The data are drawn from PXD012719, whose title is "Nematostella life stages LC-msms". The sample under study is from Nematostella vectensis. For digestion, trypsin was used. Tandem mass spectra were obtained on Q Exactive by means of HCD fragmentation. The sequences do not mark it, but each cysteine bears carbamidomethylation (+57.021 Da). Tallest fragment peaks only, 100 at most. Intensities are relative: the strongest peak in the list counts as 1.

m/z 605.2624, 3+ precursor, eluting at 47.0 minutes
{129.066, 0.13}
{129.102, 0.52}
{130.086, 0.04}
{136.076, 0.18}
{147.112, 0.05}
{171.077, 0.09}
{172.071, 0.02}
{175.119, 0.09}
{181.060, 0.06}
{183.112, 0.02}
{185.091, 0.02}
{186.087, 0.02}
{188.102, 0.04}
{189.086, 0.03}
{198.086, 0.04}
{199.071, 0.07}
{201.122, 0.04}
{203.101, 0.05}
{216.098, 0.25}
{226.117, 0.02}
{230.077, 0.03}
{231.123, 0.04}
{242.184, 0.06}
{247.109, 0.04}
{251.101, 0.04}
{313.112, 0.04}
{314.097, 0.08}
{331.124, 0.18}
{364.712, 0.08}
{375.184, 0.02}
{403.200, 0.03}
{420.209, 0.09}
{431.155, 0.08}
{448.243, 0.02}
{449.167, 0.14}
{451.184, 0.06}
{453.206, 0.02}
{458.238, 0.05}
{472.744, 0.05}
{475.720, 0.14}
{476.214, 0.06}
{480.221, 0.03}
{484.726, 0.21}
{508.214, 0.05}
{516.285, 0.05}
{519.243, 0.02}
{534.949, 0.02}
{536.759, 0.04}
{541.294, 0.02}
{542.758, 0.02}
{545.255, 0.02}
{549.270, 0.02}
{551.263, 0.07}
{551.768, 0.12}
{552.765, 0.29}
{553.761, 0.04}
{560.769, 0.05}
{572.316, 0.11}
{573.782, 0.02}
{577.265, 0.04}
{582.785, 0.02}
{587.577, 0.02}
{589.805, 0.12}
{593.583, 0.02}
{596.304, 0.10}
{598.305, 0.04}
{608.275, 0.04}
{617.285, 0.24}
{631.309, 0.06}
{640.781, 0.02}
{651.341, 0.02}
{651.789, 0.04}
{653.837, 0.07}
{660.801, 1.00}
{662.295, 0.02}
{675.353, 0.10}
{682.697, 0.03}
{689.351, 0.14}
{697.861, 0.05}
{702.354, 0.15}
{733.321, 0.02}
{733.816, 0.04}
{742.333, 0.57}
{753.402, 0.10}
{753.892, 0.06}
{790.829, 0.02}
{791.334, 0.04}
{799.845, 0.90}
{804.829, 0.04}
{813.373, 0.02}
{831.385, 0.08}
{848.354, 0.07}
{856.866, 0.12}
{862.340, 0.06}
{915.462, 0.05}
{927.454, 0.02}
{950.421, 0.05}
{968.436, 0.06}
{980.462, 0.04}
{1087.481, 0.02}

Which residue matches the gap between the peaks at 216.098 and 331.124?
The distance between the peaks is 115.026, which fits the residue mass of aspartate (D), 115.027.

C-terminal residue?
The residue is arginine (R).

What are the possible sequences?
TNDYSECSERPAQTR - near certain

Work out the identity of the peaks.
136.076 = Y immonium, 175.119 = y1, 188.102 = a2, 198.086 = b2-H2O, 199.071 = b2-NH3, 216.098 = b2, 230.077 = int ND, 251.101 = int YS, 313.112 = b3-H2O, 314.097 = b3-NH3, 331.124 = b3, 364.712 = y6^2, 458.238 = y4-NH3, 472.744 = y8^2, 552.765 = y9^2, 572.316 = y5, 608.275 = y10-H2O^2, 617.285 = y10^2, 660.801 = y11^2, 733.321 = y12-H2O^2, 733.816 = y12-NH3^2, 742.333 = y12^2, 791.334 = y13-NH3^2, 799.845 = y13^2, 848.354 = y14-NH3^2, 856.866 = y14^2

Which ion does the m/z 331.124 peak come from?
The peak at m/z 331.124 is b3: the first 3 residues (TND), charge 1+.

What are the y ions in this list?
y1, y5, y6, y8, y9, y10, y11, y12, y13 and y14.